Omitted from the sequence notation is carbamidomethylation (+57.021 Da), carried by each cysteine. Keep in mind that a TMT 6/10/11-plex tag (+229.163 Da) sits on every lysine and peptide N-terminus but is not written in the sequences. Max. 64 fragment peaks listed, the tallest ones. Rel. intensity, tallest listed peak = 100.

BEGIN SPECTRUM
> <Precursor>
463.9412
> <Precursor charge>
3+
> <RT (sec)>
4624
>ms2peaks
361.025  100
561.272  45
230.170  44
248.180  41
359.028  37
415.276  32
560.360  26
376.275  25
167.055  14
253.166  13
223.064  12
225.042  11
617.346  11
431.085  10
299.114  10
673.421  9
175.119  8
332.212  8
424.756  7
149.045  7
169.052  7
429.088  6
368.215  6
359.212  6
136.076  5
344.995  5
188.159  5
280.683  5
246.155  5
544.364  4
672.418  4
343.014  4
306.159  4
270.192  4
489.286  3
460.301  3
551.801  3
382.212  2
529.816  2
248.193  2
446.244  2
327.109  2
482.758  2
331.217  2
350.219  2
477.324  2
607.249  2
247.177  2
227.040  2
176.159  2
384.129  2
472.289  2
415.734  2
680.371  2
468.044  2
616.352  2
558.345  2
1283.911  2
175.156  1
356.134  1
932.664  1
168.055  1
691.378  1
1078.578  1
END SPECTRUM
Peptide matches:
#1 ESDIRPSK	85%
#2 something unlisted	15%
Chemical formula: C54[13C]8H106N14[15N]2O19 | Error: -0.8 ppm | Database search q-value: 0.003 | Protein match: [F-actin]-monooxygenase MICAL2 (MICAL2, O94851) | Species: Homo sapiens | Measured neutral mass: 1388.802 Da | Residues whose order the peaks leave open: I4-R5, P6-S7
Assigned peaks: b3+ 561.27, intact tag 230.17, y5++ 415.28, y3+ 560.36, y1+ 376.28, b1+ 359.21, y3++ 280.68, b2+ 446.24, a1+ 331.22, y4-NH3++ 350.22, b5++ 415.73

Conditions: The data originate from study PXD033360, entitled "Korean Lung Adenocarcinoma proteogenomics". Sample species: Homo sapiens. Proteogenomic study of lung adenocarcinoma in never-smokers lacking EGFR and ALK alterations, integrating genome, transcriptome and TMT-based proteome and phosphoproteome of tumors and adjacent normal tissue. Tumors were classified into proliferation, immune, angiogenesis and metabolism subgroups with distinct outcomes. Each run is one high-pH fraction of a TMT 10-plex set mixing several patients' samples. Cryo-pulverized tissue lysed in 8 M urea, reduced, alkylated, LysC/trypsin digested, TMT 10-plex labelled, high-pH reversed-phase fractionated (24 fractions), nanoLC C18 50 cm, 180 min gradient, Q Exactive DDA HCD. Conditions of this sample: material: lung tissue; clinical group: never-smoker lung adenocarcinoma without EGFR or ALK alteration; extract: tryptic peptides, high-pH reversed-phase fraction, global proteome; fraction: 6. The peptides result from digestion with trypsin. Instrument = Q Exactive; fragmentation = HCD.